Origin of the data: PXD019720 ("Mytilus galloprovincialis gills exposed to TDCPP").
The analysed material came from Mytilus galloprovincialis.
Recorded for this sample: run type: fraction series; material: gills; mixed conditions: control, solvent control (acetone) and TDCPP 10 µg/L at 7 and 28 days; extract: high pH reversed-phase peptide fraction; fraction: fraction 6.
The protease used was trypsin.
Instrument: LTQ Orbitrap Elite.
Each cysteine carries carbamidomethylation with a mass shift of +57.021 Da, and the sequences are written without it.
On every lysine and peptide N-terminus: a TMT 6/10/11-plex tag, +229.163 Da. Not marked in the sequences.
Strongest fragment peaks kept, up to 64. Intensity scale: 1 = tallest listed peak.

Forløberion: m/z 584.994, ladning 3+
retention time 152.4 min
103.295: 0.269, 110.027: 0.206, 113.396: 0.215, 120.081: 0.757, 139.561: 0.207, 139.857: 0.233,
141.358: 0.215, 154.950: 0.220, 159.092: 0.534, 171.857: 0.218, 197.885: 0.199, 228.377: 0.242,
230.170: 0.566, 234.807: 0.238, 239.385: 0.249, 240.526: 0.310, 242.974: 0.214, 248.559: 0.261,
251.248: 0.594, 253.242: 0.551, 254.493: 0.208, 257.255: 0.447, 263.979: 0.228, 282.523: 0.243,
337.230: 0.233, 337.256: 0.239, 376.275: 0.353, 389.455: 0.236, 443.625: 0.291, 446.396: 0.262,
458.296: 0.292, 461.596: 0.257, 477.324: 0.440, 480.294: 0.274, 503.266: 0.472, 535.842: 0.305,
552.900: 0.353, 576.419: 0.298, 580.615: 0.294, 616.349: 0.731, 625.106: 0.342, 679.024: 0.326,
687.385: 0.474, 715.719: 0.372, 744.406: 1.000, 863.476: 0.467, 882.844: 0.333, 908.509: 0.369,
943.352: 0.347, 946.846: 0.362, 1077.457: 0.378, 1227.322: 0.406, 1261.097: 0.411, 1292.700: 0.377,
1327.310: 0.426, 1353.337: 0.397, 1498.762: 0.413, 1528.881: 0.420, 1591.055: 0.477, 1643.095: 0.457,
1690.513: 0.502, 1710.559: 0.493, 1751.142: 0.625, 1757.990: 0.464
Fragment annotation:
y1 +K	376.275
y2 +T	477.324
b3 +DSA	503.266
b4 +I	616.349
b5 +A	687.385
b6 +G	744.406
imm(F)	120.081
imm(W)	159.092
cleaved tag	230.170
First choice: DSAIAGFQWATK
Probability correct: 99%
Could also be: none close
Modifications: only the fixed ones; Cleavages seen: 6 of 11; Protein match: Elongation factor 2 (MGAL_10B026869, A0A8B6EYD8); Residues: 661-672; Precursor neutral mass: 1751.960 Da; Residues whose order the peaks leave open: D1-A3, F7-A10